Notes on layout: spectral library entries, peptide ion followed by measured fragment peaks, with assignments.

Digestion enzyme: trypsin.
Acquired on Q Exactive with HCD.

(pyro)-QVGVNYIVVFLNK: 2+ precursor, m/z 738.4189
102.06: 6
120.08: 29 "F immonium"
129.10: 100 "y1-H2O"
130.09: 9 "y1-NH3"
136.08: 19 "Y immonium"
147.11: 16 "y1"
157.10: 16 "internal VG"
171.15: 4 "internal VV-CO"
175.12: 4
183.11: 10 "a2"
185.16: 7 "internal IV-CO"
199.14: 10 "internal VV"
199.18: 4
201.12: 6
209.09: 4
211.11: 12 "b2"
213.16: 9 "internal IV"
214.12: 7 "internal VN"
215.14: 4
219.15: 6 "internal VF-CO"
226.12: 16
228.13: 6 "internal LN"
233.16: 8
240.13: 5 "a3"
243.14: 6 "y2-H2O"
244.13: 12 "y2-NH3"
247.14: 11 "internal VF"
249.16: 4 "internal YI-CO"
250.12: 22 "b3-H2O"
261.16: 50 "y2"
268.13: 6 "b3"
271.14: 22 "internal GVN"
277.15: 7 "internal YI"
278.11: 11 "internal NY"
312.23: 7 "internal IVV"
321.19: 4
339.20: 81 "a4"
346.18: 7
346.21: 14 "internal VVF"
357.21: 4 "y3-NH3"
360.23: 4 "y6++"
367.20: 39 "b4"
374.24: 23 "y3"
375.20: 6 "internal FLN"
376.22: 6 "internal YIV"
391.20: 14 "internal NYI"
431.30: 5
436.22: 6
459.30: 6 "internal IVVF"
473.24: 4
475.29: 4 "internal YIVV"
481.24: 23 "b5"
490.27: 9 "internal VNYI"
502.26: 11
521.31: 39 "y4"
620.38: 24 "y5"
644.30: 56 "b6"
712.36: 8
719.44: 30 "y6"
757.38: 6 "b7"
832.53: 22 "y7"
878.43: 4
995.59: 11 "y8"
1109.63: 9 "y9"
Probability correct: 0.99

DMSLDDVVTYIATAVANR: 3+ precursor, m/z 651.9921
136.07: 3
136.08: 50 "Y immonium"
145.10: 3 "internal AT-CO"
155.08: 3 "internal AT-H2O"
171.08: 55
171.08: 3
173.09: 6 "internal AT"
173.13: 20 "internal SL-CO"
175.12: 16 "y1"
187.11: 6
201.12: 16 "internal SL"
212.10: 3
219.08: 86 "a2"
226.12: 7
237.12: 11 "internal TY-CO"
247.07: 34 "b2"
249.16: 10
265.12: 13 "internal TY"
272.14: 10 "y2-NH3"
272.16: 4 "internal TAV"
289.16: 10 "y2"
316.10: 32 "b3-H2O"
316.15: 6 "internal SLD"
323.07: 3
326.15: 4
330.13: 14 "internal DDV"
334.11: 19 "b3"
342.69: 4 "y7-H2O++"
343.17: 5 "y3-NH3"
344.14: 5 "internal LDD"
355.07: 10
360.20: 31 "y3"
397.21: 4
413.17: 6
415.22: 4 "internal DVVT"
429.18: 5 "b4-H2O"
431.18: 17 "internal SLDD"
442.24: 3 "y4-NH3"
443.21: 3 "internal LDDV"
459.27: 63 "y4"
512.23: 10
523.40: 3
530.25: 10
530.30: 43 "y5"
561.74: 3
562.22: 6 "b5"
631.30: 5
631.35: 78 "y6"
677.24: 3 "b6"
684.38: 5 "y7-H2O"
702.39: 100 "y7"
702.45: 6
776.31: 12 "b7"
797.46: 5 "y8-H2O"
815.48: 32 "y8"
940.41: 4
978.54: 13 "y9"
1040.46: 4
1061.57: 12 "y10-H2O"
1079.59: 21 "y10"
1121.48: 6 "b10-H2O"
1130.77: 3
1179.65: 4
1902.73: 5
Probability correct: 0.99

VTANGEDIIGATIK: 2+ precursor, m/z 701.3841
101.07: 18
102.06: 13 "E immonium"
110.07: 24
120.08: 100
128.11: 41
129.10: 68 "y1-H2O"
130.07: 17
130.09: 28 "y1-NH3"
136.08: 91
141.07: 15
145.10: 25
147.11: 58 "y1"
155.08: 14
155.12: 13
157.13: 27
158.09: 13
159.09: 24
173.09: 28
173.13: 80 "a2"
175.12: 64
183.11: 83 "b2-H2O"
185.13: 20
186.09: 38
187.14: 11
199.18: 11
200.14: 12
201.12: 70 "b2"
213.09: 13
215.14: 11
216.10: 9
227.18: 10
228.13: 11
233.09: 10
233.16: 72
237.12: 13
249.16: 11
250.12: 40
254.15: 38 "b3-H2O"
260.20: 17 "y2"
261.16: 50
262.12: 30
278.11: 16
284.12: 11
287.14: 10 "internal TAN"
325.19: 10
327.13: 12
361.18: 43
361.24: 20 "y3"
375.20: 38
489.30: 58 "y5"
556.24: 11
573.26: 35
602.39: 43 "y6"
644.30: 16
715.47: 16 "y7"
743.40: 20
830.50: 31 "y8"
864.38: 68
959.54: 12 "y9"
1016.56: 23 "y10"
1027.45: 23
1130.60: 19 "y11"
1141.49: 20
1201.64: 17 "y12"
Probability correct: 0.99

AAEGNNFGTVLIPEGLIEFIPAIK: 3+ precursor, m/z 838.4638
199.11: 21 "internal PE-CO"
199.18: 3
211.14: 3 "internal IP"
215.14: 3 "internal IE-CO"
227.10: 30 "internal PE"
243.13: 6 "internal IE"
254.19: 3
260.20: 14 "y2"
277.12: 4 "internal EF"
282.18: 15 "internal IPA"
284.12: 52 "internal PEG"
300.16: 3 "internal EGL"
331.23: 5 "y3"
369.21: 27
390.20: 8 "internal IEF"
397.21: 32 "internal IPEG"
410.28: 3 "y4-H2O"
413.24: 3 "internal EGLI"
422.68: 3
428.29: 100 "y4"
472.22: 5
482.30: 8
503.29: 3 "internal LIEF"
508.24: 2
510.29: 13 "internal PEGLI"
540.20: 5 "b6-NH3"
541.37: 11 "y5"
544.21: 3
557.23: 3 "b6"
558.29: 3
560.31: 5
639.33: 15 "internal PEGLIE"
663.89: 17 "y12++"
673.32: 3
687.27: 4 "b7-NH3"
688.44: 15 "y6"
704.30: 4 "b7"
758.41: 4
786.40: 16
817.48: 28 "y7"
827.33: 5
844.36: 9 "b9-H2O"
862.36: 5 "b9"
871.49: 4
899.49: 14
916.42: 2
926.40: 5
930.56: 18 "y8"
943.43: 10 "b10-H2O"
944.42: 12 "b10-NH3"
961.44: 11 "b10"
1039.48: 4
1043.65: 3 "y9"
1056.51: 6 "b11-H2O"
1057.50: 8 "b11-NH3"
1067.58: 3
1074.52: 9 "b11"
1100.67: 12 "y10"
1152.57: 2
1169.59: 3 "b12-H2O"
1170.59: 4 "b12-NH3"
1187.60: 6 "b12"
1229.72: 3 "y11"
1326.77: 25 "y12"
Probability correct: 0.99